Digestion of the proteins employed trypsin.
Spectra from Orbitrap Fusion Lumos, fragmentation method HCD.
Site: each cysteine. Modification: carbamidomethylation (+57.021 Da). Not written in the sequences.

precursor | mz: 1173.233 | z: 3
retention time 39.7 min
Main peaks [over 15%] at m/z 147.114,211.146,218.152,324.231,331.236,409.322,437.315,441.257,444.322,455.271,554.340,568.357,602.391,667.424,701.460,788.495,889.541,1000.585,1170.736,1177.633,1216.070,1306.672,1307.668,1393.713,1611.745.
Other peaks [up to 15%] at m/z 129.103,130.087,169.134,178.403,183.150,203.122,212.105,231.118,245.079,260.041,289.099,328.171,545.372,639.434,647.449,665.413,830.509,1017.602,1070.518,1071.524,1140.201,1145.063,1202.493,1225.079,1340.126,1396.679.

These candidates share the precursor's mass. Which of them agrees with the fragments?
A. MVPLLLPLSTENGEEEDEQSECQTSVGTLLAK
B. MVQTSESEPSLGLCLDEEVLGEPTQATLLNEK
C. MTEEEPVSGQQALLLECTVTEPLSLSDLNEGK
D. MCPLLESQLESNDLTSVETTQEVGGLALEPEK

Option A, MVPLLLPLSTENGEEEDEQSECQTSVGTLLAK.

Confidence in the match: 90%
Fragment assignments:
129.103 y1-18
130.087 y1-17
147.114 y1
183.150 internal-PL-28
203.122 a2
211.146 internal-PL
218.152 y2
231.118 b2
245.079 internal-ED
289.099 internal-CQ
324.231 internal-PLL
328.171 b3
331.236 y3
437.315 internal-PLLL
441.257 b4
444.322 y4
545.372 y5
554.340 b5
602.391 y6
639.434 a6
647.449 internal-PLLLPL
667.424 b6
701.460 y7
788.495 y8
889.541 y9
1017.602 y10
1177.633 y11
1306.672 y12
1307.668 y12+i
1393.713 y13